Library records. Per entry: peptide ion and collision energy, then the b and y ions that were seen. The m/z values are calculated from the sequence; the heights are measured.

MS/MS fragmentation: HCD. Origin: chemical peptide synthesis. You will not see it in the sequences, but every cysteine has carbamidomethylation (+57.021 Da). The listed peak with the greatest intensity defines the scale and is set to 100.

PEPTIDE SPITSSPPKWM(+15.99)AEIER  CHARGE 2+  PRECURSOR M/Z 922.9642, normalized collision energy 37
1547.752 -- 6 y13; 1446.705 -- 7 y12; 1359.673 -- 6 y11; 1272.641 -- 30 y10; 1175.588 -- 14 y9;
950.440 -- 16 y7; 879.448 -- 5 y15 2+; 764.361 -- 7 y6; 680.340 -- 6 y11 2+; 636.824 -- 33 y10 2+;
617.325 -- 21 y5; 588.298 -- 10 y9 2+; 546.288 -- 7 y4; 486.256 -- 8 b5; 417.246 -- 21 y3;
399.224 -- 36 b4; 304.162 -- 6 y2; 298.176 -- 52 b3; 185.092 -- 100 b2; 175.119 -- 36 y1

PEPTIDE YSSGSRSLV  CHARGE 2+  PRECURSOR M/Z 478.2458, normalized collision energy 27
838.405 -- 6 b8; 792.421 -- 58 y8; 725.321 -- 3 b7; 705.389 -- 100 y7; 638.289 -- 1 b6;
618.357 -- 19 y6; 561.336 -- 5 y5; 474.303 -- 1 y4; 419.706 -- 1 b8 2+; 363.164 -- 1 b7 2+;
353.198 -- 3 y7 2+; 251.103 -- 26 b2; 231.170 -- 1 y2; 118.086 -- 5 y1

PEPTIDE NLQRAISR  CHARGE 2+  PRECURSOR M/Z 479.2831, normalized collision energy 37
783.447 -- 24 b7; 696.415 -- 36 b6; 583.331 -- 14 b5; 512.294 -- 16 b4; 446.272 -- 49 y4;
422.262 -- 15 y7 2+; 375.235 -- 19 y3; 365.720 -- 12 y6 2+; 356.193 -- 12 b3; 262.151 -- 23 y2;
228.134 -- 25 b2; 175.119 -- 100 y1